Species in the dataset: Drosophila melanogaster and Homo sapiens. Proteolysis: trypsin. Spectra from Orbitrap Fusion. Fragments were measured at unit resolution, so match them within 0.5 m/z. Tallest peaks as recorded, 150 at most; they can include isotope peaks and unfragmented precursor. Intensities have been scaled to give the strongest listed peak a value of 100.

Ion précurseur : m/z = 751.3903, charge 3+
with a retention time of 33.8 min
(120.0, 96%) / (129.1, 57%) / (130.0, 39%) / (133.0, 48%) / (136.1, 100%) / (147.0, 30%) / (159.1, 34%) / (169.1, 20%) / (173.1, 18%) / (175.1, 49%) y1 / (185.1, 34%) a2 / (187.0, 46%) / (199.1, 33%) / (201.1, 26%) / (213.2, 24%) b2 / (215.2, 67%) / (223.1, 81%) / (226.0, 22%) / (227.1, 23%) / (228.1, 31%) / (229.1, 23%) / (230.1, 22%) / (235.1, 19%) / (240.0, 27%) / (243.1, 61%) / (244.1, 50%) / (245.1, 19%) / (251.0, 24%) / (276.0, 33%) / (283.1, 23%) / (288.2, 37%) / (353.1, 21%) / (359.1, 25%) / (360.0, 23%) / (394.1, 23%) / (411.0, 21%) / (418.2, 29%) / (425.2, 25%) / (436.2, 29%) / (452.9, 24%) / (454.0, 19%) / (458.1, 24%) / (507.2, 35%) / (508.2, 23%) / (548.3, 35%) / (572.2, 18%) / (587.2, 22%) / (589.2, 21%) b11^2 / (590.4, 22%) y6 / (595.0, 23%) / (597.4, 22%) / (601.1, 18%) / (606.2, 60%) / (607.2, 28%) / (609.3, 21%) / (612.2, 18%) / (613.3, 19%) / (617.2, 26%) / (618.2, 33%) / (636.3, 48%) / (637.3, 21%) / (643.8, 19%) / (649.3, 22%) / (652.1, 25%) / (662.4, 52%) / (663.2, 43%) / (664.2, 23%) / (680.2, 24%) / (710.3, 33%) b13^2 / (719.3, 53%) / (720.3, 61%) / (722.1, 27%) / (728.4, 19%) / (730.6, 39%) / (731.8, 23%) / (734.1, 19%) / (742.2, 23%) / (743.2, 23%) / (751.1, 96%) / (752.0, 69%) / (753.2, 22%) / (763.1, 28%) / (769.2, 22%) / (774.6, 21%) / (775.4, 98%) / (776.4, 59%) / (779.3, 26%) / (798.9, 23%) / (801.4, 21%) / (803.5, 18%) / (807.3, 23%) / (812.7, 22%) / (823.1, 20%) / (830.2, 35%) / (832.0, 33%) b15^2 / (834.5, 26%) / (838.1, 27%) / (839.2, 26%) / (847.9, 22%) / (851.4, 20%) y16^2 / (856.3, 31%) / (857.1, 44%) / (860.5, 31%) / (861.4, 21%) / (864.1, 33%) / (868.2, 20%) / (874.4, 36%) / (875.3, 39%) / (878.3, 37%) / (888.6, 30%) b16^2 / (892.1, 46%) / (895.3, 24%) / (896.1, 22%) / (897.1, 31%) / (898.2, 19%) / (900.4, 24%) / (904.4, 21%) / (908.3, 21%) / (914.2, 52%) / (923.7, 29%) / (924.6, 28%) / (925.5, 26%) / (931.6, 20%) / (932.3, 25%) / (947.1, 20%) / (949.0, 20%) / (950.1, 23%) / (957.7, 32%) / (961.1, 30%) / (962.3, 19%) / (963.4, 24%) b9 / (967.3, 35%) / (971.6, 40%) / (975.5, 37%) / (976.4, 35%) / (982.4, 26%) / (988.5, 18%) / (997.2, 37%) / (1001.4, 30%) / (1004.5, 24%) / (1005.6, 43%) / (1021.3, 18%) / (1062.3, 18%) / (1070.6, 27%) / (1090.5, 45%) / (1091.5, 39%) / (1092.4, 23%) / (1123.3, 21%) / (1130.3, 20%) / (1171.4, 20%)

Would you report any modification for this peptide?
Yes, the following: cyclisation to pyroglutamate on the N-terminus.

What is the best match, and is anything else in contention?
(pyro)-QTLKPLQGNVNDKENLTGSGR
P(correct): 90%
Competing matches: -

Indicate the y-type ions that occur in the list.
y1, y6 and y16.

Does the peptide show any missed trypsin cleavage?
Yes: after K13 (1 in all).

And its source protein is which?
Geminin (geminin, Q7JX41, Drosophila melanogaster), residues 27 to 47.

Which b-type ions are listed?
b2, b9, b11, b13, b15 and b16.